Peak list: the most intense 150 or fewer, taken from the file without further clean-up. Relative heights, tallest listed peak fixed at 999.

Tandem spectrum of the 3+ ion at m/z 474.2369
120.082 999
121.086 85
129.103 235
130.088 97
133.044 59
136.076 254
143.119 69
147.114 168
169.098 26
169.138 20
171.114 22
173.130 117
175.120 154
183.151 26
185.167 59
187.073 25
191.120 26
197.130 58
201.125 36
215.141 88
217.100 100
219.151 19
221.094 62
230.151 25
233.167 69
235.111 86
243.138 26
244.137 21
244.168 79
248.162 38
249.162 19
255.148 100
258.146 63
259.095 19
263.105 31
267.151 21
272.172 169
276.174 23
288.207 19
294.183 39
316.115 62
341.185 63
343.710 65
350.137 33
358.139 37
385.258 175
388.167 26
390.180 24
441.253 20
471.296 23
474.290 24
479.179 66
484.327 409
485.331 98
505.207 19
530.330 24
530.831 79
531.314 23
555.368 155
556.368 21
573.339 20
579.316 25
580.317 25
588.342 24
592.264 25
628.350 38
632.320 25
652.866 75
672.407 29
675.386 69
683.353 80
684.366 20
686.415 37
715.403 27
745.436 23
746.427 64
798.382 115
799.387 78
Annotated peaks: 175.12 (y(1) +R); 272.17 (y(2) +P); 385.26 (y(3) +I); 484.33 (y(4) +V); 555.37 (y(5) +A); 715.40 (y(6) +C(+57.02)); 221.09 (b(2) +YG); 350.14 (b(3) +E); 479.18 (b(4) +E); 592.26 (b(5) +I); 255.15 (y(2)-NH3); 316.12 (internal-GEE); 388.17 (internal-INC(+57.02)); 133.04 (immonium C(cam)); 136.08 (immonium Y); 485.33 (y(4) 13C); 556.37 (y(5) 13C)
Candidates, best first:
  YGEEINC(+57.02)AVIPR (prob. 99%)
Modifications: carbamidomethylation on C7; Cleavages seen: 10 of 11; Precursor neutral mass: 1419.689 Da

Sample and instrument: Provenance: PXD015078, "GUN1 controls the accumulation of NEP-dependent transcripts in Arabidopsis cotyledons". Species of origin: Arabidopsis thaliana. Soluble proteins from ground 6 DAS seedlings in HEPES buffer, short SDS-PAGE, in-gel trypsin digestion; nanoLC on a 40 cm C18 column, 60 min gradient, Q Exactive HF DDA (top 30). Sample details: strain: Col-0; genotype: wild type; material: seedlings (cotyledons); treatment: none (no lincomycin); time: 6 days after sowing; extract: soluble protein fraction. Proteins were cut into peptides with trypsin.